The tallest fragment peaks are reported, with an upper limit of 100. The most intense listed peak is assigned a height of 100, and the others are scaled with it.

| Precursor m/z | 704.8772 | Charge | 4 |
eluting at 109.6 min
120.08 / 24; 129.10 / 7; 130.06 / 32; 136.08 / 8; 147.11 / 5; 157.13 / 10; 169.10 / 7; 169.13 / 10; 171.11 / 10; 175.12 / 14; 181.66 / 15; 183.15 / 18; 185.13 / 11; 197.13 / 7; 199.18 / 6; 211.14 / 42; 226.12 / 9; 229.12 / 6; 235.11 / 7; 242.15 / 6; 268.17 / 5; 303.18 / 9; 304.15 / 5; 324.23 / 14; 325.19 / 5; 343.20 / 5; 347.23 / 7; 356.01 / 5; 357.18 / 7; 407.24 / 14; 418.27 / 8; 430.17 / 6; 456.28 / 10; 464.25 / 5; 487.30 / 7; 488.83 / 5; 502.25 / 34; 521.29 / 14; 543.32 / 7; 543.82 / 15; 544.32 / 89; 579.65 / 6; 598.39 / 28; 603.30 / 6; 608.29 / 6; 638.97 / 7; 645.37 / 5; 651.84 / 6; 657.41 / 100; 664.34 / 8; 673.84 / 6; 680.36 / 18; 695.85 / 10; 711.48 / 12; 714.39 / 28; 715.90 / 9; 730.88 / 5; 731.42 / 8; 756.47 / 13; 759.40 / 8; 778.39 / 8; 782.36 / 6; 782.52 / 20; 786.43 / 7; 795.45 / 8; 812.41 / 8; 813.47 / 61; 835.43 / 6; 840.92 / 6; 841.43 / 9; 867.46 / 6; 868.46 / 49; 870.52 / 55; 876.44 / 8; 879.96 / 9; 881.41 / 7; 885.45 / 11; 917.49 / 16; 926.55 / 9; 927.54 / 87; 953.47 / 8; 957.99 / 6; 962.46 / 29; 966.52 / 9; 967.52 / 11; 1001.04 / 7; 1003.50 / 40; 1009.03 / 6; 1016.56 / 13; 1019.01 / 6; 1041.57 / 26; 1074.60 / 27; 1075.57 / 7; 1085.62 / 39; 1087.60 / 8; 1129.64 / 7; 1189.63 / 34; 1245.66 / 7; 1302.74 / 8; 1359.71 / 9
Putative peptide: QTLLWQDPVPAVSHDLVGEAEIASLK
Confidence: 90%
Modified residues: none | Formula: C127H202N32O40 | Theoretical neutral mass: 2815.4756 Da | Backbone bonds with an ion: 11 of 25 | Species: Mycobacterium tuberculosis
Annotation: 129.10 (y1-H2O), 147.11 (y1), 325.19 (b3-H2O), 343.20 (b3), 347.23 (y3), 418.27 (y4), 456.28 (b4), 714.39 (y7-NH3), 731.42 (y7), 778.39 (b14-NH3²⁺), 835.43 (b15-H2O²⁺), 868.46 (y17²⁺), 885.45 (b7), 917.49 (y9), 957.99 (y19-NH3²⁺), 966.52 (y19²⁺), 1016.56 (y10), 1129.64 (y11)
Probably mixed in: APHTPPLVIDFGGGVLGALQR/3 at m/z 705.73, with 169.10 (b2), 175.12 (y1), 303.18 (y2), 487.30 (y4), 544.32 (y5), 657.41 (y6), 756.47 (y7), 870.52 (y9), 926.55 (b9), 927.54 (y10), 1041.57 (b10), 1074.60 (y11), 1189.63 (y12), 1245.66 (b12), 1359.71 (b14)

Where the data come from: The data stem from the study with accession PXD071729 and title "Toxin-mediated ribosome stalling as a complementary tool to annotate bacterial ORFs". Source organism: Mycobacterium tuberculosis H37Rv. Proteolytic enzyme: trypsin. For these measurements the instrument was Orbitrap Eclipse.